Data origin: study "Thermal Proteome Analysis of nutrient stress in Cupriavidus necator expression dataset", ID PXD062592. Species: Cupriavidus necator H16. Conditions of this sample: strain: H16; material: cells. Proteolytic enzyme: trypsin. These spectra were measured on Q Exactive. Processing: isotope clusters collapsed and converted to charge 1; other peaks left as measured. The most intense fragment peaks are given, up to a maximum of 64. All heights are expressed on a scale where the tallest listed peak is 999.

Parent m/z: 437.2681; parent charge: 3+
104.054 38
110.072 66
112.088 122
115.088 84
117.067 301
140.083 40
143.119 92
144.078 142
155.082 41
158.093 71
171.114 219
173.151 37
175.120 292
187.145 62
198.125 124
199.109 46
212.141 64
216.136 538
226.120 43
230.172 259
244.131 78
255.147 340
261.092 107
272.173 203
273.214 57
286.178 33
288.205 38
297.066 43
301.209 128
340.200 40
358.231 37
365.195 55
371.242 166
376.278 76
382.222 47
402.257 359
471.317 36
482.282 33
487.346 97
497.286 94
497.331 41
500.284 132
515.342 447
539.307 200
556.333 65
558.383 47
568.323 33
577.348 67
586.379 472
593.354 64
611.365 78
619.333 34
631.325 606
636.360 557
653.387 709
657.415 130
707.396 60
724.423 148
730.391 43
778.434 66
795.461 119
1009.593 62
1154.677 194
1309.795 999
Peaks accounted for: [(1309.795, "parent"), (653.387, "y6"), (636.360, "y6-NH3"), (586.379, "b4"), (515.342, "b3"), (402.257, "b2"), (255.147, "y2-NH3"), (175.120, "y1"), (230.172, "whole tag"), (272.173, "y2"), (539.307, "y5-NH3"), (724.423, "y7"), (657.415, "b5"), (301.209, "b1"), (112.088, "imm(R-NH3)"), (795.461, "y8"), (487.346, "a3"), (158.093, "y1-NH3"), (778.434, "y8-NH3"), (556.333, "y5"), (1009.593, "y10"), (707.396, "y7-NH3"), (273.214, "a1"), (558.383, "a4"), (382.222, "internal PGAR"), (226.120, "internal APG"), (497.331, "b3-H2O"), (155.082, "internal PG"), (482.282, "y4-NH3"), (286.178, "internal TIA")]
Putative peptide: [TMT6plex]-ATIAAPGARPR (confidence 99%)
Precursor mass error: -0.3 ppm; Cleavages seen: 8 of 10; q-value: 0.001; Protein's organism: Cupriavidus necator; Neutral mass: 1308.782 Da